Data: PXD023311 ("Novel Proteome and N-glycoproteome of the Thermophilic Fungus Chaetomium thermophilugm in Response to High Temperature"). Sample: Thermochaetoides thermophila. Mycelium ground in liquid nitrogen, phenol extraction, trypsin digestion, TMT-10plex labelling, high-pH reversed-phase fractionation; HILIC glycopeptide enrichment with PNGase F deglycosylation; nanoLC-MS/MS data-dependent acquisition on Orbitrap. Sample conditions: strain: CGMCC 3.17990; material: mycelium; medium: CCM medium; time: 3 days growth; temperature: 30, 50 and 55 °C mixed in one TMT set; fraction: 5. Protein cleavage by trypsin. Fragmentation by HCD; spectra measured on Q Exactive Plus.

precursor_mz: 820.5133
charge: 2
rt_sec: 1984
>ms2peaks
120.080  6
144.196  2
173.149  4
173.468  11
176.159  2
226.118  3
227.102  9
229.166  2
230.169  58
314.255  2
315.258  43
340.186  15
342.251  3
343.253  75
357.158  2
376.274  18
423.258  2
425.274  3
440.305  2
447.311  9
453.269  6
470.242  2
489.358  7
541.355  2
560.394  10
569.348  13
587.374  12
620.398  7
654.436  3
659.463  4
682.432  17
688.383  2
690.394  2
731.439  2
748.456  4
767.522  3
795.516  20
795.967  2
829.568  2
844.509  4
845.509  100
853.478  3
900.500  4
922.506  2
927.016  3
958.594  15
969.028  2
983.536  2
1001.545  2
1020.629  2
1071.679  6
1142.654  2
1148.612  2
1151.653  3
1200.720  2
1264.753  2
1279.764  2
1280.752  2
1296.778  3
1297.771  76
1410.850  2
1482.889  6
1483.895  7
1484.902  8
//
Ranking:
- [+229.1629]-IPEIIPQMLK[+229.1629] (99%)
Elemental formula: C71[13C]8H136N14[15N]2O18S; Explained intensity: 79%; Source protein: Isoleucine--tRNA ligase, cytoplasmic (CTHT_0007350, G0RYN8); Protein positions: 415-424; Precursor neutral mass: 1639.012 Da; Residues whose order the peaks leave open: none
Assignments:
- y(1)+, 376.274
- y(2)+, 489.358
- y(3)+, 620.398
- y(4)+, 748.456
- y(5)+, 845.509
- y(5)++, 423.258
- y(6)+, 958.594
- y(7)+, 1071.679
- y(8)+, 1200.720
- y(9)+, 1297.771
- b(1)+, 343.253
- b(2)+, 440.305
- b(3)+, 569.348
- b(4)+, 682.432
- b(5)+, 795.516
- b(7)+, 1020.629
- b(9)+, 1264.753
- y(9)-H2O+, 1279.764
- y(9)-NH3+, 1280.752
- a(1)+, 315.258
- a(3)+, 541.355
- a(4)+, 654.436
- a(5)+, 767.522
- int. PQ, 226.118
- int. PE, 227.102
- int. PEI, 340.186
- int. PQM, 357.158
- int. PEII, 453.269
- int. IPQM, 470.242
- intact tag, 230.169